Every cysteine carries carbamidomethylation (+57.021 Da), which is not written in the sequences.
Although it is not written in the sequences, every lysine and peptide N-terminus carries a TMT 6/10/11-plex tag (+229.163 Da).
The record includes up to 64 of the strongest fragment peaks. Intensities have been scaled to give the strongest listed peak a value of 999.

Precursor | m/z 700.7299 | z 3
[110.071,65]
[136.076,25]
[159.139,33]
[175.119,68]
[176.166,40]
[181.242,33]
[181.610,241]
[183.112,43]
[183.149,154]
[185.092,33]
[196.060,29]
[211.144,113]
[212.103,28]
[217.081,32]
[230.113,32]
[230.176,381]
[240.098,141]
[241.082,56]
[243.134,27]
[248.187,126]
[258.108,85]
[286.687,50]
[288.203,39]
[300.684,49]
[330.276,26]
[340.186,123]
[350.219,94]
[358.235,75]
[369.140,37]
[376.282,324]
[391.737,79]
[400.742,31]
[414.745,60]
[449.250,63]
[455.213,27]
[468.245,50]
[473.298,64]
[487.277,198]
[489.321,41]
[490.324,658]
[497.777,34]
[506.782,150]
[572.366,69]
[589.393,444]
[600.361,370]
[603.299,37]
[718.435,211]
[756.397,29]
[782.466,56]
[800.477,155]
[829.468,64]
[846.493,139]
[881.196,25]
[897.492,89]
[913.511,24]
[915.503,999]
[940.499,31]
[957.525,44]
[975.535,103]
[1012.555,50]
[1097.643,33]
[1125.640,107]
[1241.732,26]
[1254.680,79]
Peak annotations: 376.28 [y1 +K], 490.32 [y2 +N], 589.39 [y3 +V], 718.44 [y4 +E], 846.49 [y5 +Q], 975.54 [y6 +E], 358.24 [b1 +Q], 487.28 [b2 +E], 600.36 [b3 +I], 800.48 [b5 +VT], 915.50 [b6 +D], 1012.56 [b7 +P], 1125.64 [b8 +L], 1254.68 [b9 +E], 473.30 [y2-NH3], 286.69 [y3-NH3^2], 829.47 [y5-NH3], 414.75 [y5-H2O^2], 957.53 [y6-H2O], 782.47 [b5-H2O], 897.49 [b6-H2O], 572.37 [a3], 1097.64 [a8], 183.15 [int. PL-CO], 211.14 [int. PL], 217.08 [int. TD], 230.11 [int. EQ-CO], 240.10 [int. EQ-H2O], 243.13 [int. EI], 258.11 [int. EQ], 340.19 [int. PLE], 455.21 [int. DPLE]
Candidate sequences:
- QEIVTDPLEQEVNK - 0.99
Modified residues: only the fixed ones | Explained intensity: 71% | Bond coverage: 12 of 13 | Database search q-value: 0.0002 | Source protein: NADH-quinone oxidoreductase subunit B (nuoB, P0AFC9) | Residues: 22-35 | Species: Escherichia coli | Order not shown by the fragments: V4-T5

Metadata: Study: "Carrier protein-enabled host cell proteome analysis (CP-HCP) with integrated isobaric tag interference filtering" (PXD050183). This one is from Escherichia coli. Conditions of this sample: strain: DH5-alpha; material: cell lysate digest; medium: LB broth. enzyme=trypsin. MS2 spectra: HCD, acquired on Orbitrap Fusion.